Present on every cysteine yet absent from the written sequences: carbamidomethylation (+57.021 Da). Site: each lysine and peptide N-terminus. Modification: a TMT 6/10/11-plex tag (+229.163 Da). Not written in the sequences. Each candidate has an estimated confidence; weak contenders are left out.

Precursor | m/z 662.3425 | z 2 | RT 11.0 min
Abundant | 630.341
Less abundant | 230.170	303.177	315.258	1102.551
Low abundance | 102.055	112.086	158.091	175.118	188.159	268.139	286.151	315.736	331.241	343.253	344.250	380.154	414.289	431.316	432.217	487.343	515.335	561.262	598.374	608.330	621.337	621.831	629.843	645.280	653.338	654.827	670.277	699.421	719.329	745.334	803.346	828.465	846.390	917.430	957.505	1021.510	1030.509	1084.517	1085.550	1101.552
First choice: LATM(+15.99)TEEQR, 0.99
Formula: C51[13C]4H95N14[15N]O20S; Theoretical neutral mass: 1322.6703 Da; Precursor error: +0.1 ppm; Intensity explained: 76%; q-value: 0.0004; Protein: Tyrosine-protein kinase BAZ1B (BAZ1B, A0A8V1AMK9); Taxon: Gallus gallus
Labelled peaks: 102.055 is E immonium | 112.086 is R-NH3 immonium | 158.091 is y1-NH3+ | 175.118 is y1+ | 230.170 is cleaved tag | 286.151 is y2-NH3+ | 303.177 is y2+ | 315.258 is a1+ | 343.253 is b1+ | 414.289 is b2+ | 432.217 is y3+ | 487.343 is a3+ | 515.335 is b3+ | 561.262 is y4+ | 598.374 is b4-CH4SO+ | 630.341 is prec-CH4SO++ | 645.280 is y5-NH3+ | 653.338 is prec-H2O++ | 699.421 is b5-CH4SO+ | 828.465 is b6-CH4SO+ | 846.390 is y7-CH4SO+ | 917.430 is y8-CH4SO+ | 957.505 is b7-CH4SO+ | 1021.510 is b7+

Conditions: Derived from Gallus gallus. Recorded for this sample: strain: specific-pathogen-free chicken; material: bursa of Fabricius; fraction: 5. The digest was prepared with trypsin. Fragmentation was carried out by HCD, with Q Exactive Plus as the instrument.